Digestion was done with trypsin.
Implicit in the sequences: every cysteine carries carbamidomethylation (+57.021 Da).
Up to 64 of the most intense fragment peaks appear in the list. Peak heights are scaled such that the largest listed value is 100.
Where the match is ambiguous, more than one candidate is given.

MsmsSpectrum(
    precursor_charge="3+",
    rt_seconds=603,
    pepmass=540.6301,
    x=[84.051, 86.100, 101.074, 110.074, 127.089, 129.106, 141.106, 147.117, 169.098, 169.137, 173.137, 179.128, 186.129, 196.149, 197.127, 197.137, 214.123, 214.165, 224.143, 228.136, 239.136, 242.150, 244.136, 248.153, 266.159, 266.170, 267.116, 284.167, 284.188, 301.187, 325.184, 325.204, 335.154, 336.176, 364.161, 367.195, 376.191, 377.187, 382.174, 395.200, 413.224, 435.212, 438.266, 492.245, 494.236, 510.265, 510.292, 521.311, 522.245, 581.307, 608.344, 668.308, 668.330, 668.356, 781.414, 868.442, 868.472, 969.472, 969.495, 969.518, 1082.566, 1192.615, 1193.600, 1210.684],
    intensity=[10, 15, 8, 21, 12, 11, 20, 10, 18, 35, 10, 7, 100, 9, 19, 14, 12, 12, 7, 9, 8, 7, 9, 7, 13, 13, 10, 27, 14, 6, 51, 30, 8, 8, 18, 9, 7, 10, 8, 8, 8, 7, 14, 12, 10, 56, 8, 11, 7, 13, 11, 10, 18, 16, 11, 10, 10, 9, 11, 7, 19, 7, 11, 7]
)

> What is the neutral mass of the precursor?
The expression (m/z − 1.00728) × 3 evaluates to 1618.868 Da.

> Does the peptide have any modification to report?
None.

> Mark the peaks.
a2 186.129; y4 510.265; internal PVQ 325.184; y2 284.167; imm H 110.074; y10 1082.566; internal PEH 364.161; y6 668.330; internal PVQL 438.266; y2-H2O 266.159; y5 581.307; y4-H2O 492.245; b2 214.123; y9 969.495; y7 781.414; y11-NH3 1193.600; y1 147.117; y8 868.442; y3-H2O 395.200; y3 413.224; y11-H2O 1192.615; y11 1210.684

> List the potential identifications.
NVPVQLTSISAPEHK - confident, 99%

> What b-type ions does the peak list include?
b2.